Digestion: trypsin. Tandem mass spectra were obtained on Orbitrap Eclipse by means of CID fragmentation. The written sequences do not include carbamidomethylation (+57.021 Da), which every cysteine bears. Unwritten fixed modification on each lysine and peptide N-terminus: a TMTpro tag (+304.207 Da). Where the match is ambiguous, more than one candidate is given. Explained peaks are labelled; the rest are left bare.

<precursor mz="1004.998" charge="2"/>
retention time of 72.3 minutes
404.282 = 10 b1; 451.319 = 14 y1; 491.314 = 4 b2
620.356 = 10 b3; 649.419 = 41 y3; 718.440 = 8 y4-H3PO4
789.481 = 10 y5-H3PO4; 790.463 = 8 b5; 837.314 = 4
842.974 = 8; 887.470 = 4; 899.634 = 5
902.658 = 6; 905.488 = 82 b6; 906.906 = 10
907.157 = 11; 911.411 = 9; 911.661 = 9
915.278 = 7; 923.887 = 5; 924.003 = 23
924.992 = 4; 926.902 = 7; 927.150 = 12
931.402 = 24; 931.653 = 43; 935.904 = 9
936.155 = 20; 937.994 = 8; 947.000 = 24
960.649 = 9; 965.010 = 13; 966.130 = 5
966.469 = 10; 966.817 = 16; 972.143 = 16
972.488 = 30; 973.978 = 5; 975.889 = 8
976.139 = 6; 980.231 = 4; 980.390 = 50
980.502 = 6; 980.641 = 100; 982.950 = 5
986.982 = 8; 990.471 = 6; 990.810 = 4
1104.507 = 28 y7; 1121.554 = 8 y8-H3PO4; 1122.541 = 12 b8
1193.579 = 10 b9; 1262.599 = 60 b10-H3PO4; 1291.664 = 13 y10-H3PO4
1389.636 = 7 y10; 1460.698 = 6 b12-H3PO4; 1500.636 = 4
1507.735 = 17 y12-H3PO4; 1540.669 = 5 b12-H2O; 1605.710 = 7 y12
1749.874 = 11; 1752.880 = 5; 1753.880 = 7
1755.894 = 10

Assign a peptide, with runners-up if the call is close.
VSEGLDGCAS[+79.9663]PTK (near certain)